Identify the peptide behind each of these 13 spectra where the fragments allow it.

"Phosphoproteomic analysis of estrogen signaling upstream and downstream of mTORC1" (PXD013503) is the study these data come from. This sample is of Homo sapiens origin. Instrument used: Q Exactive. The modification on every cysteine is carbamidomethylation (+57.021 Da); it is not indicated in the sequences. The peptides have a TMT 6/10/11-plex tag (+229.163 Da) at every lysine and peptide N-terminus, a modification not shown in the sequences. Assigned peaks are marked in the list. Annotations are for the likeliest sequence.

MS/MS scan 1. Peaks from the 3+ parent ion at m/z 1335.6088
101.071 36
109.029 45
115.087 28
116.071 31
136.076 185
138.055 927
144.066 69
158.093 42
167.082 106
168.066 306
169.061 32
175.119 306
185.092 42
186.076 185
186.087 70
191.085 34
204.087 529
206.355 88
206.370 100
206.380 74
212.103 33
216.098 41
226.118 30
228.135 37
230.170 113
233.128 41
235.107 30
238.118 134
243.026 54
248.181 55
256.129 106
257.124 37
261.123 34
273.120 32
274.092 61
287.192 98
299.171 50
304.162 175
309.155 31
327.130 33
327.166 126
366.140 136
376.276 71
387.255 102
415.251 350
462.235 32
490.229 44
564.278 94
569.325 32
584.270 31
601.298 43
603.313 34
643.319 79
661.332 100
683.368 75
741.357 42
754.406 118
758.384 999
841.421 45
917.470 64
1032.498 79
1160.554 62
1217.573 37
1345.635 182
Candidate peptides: none found

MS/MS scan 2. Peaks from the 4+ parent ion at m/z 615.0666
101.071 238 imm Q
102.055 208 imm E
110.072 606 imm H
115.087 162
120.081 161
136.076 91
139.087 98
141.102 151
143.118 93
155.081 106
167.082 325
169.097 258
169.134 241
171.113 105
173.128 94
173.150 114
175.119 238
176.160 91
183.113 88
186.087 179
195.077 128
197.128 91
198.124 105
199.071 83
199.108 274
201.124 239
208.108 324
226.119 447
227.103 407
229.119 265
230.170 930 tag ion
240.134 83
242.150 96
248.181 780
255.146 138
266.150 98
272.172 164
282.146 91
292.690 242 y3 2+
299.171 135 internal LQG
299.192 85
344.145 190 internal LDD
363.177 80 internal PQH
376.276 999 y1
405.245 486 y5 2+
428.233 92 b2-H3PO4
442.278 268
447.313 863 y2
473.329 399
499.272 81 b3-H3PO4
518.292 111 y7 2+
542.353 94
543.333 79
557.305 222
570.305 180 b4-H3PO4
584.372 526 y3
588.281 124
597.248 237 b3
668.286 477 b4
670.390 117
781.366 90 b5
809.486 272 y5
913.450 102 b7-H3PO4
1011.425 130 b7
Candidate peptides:
* S[+79.9663]EAALDDLQGLPEPQHAK 0.99

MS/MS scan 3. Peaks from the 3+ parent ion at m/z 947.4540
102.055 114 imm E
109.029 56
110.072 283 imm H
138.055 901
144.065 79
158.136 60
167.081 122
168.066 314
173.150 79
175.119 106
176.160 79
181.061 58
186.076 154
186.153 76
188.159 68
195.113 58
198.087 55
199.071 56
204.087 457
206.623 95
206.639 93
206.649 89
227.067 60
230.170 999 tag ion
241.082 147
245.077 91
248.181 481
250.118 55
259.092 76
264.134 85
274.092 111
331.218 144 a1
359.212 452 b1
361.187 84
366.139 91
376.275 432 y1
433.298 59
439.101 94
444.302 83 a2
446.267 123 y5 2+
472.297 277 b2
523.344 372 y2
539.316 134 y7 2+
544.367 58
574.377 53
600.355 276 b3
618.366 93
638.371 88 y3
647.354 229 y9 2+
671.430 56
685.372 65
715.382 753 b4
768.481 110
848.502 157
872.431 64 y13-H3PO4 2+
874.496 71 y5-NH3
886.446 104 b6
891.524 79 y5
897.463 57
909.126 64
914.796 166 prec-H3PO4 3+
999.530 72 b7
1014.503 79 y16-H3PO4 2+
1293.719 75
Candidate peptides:
* EIQN[+0.9840]GNLHES[+79.9663]DSESVPRDFK 0.90

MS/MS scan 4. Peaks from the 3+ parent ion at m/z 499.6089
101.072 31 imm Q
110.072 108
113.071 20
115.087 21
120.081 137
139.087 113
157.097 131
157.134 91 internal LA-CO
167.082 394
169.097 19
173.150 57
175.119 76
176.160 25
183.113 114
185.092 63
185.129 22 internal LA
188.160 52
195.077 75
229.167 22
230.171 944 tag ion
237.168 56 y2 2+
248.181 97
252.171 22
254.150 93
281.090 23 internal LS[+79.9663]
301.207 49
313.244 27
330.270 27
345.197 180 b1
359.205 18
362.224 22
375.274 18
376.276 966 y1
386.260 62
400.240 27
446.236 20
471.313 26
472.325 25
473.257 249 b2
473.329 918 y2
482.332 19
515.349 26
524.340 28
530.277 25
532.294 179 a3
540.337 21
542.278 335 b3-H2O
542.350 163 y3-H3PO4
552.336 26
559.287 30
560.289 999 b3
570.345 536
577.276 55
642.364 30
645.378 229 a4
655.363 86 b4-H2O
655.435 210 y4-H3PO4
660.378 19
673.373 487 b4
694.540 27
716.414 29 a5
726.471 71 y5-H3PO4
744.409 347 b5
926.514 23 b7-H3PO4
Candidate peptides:
* DQSLALS[+79.9663]PK 0.99

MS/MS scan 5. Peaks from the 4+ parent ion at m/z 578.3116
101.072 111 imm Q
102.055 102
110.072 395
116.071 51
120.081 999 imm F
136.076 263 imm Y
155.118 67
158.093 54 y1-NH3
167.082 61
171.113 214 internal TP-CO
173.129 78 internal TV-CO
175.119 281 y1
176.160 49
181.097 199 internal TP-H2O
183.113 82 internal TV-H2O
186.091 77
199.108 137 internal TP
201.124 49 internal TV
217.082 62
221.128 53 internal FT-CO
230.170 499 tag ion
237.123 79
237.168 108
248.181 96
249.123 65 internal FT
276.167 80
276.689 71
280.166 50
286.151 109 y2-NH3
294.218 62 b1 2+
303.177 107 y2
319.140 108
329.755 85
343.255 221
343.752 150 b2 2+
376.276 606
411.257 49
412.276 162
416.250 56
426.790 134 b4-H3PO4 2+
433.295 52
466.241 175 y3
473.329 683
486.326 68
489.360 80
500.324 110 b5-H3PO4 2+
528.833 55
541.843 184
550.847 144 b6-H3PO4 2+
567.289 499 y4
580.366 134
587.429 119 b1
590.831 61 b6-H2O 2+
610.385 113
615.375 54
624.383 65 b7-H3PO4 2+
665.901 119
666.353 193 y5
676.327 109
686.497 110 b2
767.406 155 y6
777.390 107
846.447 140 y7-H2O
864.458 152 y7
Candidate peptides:
* KVPS[+79.9663]FTFTPTVTYQR 0.98

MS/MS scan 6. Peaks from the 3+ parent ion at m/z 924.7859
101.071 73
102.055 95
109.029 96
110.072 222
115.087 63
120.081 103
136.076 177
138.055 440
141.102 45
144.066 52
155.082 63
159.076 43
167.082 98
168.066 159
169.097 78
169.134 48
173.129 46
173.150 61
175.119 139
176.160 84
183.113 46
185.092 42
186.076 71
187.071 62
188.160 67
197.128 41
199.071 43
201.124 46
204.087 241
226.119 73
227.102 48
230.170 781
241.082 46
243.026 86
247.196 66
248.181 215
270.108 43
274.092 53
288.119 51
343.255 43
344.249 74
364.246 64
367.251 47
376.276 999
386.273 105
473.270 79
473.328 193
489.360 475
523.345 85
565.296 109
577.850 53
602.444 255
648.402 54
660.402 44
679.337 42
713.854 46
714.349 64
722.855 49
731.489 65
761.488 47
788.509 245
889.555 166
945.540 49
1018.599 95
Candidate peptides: unassigned

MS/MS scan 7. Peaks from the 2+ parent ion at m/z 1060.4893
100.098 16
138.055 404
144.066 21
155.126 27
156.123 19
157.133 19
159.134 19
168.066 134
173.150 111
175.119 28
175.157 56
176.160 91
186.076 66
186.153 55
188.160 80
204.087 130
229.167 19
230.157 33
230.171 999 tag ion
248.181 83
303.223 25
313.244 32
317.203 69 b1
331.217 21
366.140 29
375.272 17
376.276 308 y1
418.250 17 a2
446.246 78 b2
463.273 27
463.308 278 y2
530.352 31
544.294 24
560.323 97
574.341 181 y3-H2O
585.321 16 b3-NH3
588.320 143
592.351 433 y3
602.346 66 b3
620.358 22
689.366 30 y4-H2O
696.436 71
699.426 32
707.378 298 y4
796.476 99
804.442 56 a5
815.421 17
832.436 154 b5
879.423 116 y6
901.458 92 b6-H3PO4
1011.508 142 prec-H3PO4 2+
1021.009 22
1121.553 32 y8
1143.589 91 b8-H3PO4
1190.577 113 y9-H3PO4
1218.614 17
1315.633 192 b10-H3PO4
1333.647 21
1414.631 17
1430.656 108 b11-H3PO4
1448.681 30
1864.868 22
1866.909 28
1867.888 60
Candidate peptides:
* SERTES[+79.9663]LEGDDESK 0.99

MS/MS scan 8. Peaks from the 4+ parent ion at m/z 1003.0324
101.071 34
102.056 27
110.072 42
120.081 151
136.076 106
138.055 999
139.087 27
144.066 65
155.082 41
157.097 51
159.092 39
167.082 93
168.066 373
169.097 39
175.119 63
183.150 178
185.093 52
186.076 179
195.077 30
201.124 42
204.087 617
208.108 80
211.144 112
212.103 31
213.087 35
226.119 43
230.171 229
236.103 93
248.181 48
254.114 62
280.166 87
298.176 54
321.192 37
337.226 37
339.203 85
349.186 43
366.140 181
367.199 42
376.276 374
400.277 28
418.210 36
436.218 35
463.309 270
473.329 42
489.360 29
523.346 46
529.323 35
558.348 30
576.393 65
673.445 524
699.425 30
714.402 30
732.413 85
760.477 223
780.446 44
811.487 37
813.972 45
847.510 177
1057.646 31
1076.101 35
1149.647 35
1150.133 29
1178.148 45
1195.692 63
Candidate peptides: unassigned

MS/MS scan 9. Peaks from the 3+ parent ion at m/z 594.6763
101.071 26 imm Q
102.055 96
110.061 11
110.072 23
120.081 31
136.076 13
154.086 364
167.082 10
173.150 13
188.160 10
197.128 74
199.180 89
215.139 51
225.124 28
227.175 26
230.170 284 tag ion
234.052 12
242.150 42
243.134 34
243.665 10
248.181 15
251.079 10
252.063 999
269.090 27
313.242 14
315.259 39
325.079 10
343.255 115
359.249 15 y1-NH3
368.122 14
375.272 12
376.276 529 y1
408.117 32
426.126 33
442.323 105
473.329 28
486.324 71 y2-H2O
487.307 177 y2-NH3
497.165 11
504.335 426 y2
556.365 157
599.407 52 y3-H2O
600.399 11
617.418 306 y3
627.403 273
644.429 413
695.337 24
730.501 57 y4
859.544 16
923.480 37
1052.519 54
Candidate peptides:
* PCSVLVS[+79.9663]LLQK 0.60
* PCS[+79.9663]VLVSLLQK 0.30
The doubt is over which residue is modified.

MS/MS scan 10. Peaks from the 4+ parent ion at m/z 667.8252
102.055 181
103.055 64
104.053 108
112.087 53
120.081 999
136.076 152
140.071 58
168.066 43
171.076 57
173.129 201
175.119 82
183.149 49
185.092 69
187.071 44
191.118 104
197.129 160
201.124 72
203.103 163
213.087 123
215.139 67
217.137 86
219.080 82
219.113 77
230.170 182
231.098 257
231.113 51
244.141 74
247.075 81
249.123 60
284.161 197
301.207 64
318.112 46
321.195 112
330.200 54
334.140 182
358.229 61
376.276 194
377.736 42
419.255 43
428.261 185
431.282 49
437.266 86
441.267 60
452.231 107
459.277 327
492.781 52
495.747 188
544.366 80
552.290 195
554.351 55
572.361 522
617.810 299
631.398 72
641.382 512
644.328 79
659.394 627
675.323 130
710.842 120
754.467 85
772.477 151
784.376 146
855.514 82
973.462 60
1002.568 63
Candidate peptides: no confident match

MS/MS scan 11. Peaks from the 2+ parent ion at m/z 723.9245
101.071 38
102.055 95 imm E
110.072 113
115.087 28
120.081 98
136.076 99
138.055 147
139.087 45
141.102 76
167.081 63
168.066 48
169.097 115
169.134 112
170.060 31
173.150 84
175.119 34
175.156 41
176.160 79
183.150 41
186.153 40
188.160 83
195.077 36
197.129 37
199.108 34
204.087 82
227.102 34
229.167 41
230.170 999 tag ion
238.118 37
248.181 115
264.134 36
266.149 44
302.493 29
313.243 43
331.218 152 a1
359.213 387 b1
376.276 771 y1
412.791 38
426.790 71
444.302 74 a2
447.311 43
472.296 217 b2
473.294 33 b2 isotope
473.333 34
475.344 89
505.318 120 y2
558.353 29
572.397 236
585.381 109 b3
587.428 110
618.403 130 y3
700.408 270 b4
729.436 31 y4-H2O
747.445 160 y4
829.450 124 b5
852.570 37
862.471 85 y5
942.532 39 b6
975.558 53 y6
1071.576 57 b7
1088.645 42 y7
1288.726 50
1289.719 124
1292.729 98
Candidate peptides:
* EIIDEIEK 0.99

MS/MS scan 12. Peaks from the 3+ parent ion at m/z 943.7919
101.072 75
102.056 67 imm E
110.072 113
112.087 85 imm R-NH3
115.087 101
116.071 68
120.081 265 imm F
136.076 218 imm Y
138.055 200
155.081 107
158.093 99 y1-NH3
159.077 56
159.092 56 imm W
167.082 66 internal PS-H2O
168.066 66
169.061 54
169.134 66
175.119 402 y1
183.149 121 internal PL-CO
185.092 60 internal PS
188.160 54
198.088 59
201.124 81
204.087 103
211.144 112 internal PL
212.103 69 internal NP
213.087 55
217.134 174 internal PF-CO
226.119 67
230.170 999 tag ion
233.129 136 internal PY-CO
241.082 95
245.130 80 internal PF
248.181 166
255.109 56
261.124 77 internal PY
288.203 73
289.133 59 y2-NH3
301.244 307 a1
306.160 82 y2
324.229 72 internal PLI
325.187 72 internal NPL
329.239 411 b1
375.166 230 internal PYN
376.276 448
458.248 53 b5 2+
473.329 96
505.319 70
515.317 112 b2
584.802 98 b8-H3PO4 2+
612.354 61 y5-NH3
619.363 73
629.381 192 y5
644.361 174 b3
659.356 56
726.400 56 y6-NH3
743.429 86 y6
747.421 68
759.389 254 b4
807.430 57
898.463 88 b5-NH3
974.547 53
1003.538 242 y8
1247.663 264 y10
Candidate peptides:
* VWEDRPSS[+79.9663]AGSTPFPYNPLIMR 0.45
* VWEDRPS[+79.9663]SAGSTPFPYNPLIMR 0.30
* VWEDRPSSAGST[+79.9663]PFPYNPLIMR 0.15
* VWEDRPSSAGS[+79.9663]TPFPYNPLIMR 0.05
The doubt is over which residue is modified.

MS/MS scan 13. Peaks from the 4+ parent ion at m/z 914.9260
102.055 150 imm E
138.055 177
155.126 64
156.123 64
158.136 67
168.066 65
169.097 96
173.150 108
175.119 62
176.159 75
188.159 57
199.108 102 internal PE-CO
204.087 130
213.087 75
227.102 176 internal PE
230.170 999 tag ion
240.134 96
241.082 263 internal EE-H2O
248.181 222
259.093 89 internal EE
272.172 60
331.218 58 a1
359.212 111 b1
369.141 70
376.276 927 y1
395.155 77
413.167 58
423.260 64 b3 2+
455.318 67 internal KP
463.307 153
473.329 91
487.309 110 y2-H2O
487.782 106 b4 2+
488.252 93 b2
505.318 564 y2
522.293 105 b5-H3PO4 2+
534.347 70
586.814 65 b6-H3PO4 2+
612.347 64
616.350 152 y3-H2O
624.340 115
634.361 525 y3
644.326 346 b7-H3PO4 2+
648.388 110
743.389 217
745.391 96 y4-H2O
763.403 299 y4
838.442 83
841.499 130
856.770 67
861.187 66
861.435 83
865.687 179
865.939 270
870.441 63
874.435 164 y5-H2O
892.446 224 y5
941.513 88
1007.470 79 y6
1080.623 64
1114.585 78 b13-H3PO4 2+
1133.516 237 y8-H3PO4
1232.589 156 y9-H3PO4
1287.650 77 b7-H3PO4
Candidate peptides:
* EEKES[+79.9663]EDKPEIEDVGS[+79.9663]DEEEEK with an M+1 precursor 0.99